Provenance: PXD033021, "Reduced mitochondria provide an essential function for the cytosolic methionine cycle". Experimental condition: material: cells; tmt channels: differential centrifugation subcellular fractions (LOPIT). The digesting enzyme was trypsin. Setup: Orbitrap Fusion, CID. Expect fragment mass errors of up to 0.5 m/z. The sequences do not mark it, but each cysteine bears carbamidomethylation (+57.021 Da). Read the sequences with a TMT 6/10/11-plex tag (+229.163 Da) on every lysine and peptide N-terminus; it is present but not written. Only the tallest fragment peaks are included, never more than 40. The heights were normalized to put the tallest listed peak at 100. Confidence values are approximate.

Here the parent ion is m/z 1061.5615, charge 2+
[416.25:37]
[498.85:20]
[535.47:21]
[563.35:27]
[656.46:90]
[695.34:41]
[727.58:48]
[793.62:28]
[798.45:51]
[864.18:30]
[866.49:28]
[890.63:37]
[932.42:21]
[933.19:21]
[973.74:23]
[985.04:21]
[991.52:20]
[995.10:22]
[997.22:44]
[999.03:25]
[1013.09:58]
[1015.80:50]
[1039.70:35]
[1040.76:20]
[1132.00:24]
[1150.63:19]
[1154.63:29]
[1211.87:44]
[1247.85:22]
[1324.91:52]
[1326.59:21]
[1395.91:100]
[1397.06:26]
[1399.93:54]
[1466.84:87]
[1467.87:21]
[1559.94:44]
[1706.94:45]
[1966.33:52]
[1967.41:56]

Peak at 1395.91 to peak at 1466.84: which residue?
The residue matching the gap of 70.93 is alanine (A), residue mass 71.04.

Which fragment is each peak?
b1 (416.25), a2 (535.47), b2 (563.35), y6 (656.46), a3 (695.34), y7 (727.58), y8 (798.45), b8 (1211.87), b9 (1324.91), b10 (1395.91), b10 M+1 (1397.06), y14 (1399.93), b11 (1466.84), b11 M+1 (1467.87), y15 (1559.94), y16 (1706.94)

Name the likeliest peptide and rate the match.
WFCGGCLTLAAPVIATR
P(correct): 0.99
Alternatives: none found